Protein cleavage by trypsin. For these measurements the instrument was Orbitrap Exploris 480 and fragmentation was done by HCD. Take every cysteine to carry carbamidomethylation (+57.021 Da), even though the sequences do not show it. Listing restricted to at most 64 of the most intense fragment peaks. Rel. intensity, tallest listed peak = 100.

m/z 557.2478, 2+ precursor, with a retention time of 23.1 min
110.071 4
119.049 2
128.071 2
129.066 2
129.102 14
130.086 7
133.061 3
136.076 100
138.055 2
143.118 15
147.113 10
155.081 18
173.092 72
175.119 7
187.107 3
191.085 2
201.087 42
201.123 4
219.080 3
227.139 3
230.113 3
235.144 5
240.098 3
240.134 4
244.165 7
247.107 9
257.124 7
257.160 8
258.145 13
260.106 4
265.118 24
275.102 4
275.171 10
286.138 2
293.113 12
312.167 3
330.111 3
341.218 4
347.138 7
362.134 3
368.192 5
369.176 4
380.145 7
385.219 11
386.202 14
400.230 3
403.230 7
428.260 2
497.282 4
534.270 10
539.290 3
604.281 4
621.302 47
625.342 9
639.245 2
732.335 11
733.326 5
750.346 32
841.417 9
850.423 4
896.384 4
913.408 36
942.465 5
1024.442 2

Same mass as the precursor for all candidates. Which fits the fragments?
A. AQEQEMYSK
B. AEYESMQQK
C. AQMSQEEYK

AEYESMQQK, listed as B.

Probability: 0.99
Fragment ions: 136.076 is Imm-Y, 173.092 is a2, 621.302 is y5, 201.087 is b2, 913.408 is y7, 750.346 is y6, 265.118 is internal EY-CO, 129.102 is y1-H2O, 386.202 is y3-NH3, 258.145 is y2-NH3, 293.113 is internal EY, 385.219 is y3-H2O, 732.335 is y6-H2O, 275.171 is y2, 147.113 is y1, 534.270 is y4, 257.160 is y2-H2O, 130.086 is y1-NH3, 347.138 is internal SMQ, 403.230 is y3, 380.145 is internal YES, 257.124 is internal QQ, 604.281 is y5-NH3, 896.384 is y7-NH3, 275.102 is internal EY-H2O, 260.106 is internal MQ, 362.134 is internal YES-H2O, 219.080 is internal SM, 1024.442 is y8-H2O, 191.085 is internal SM-CO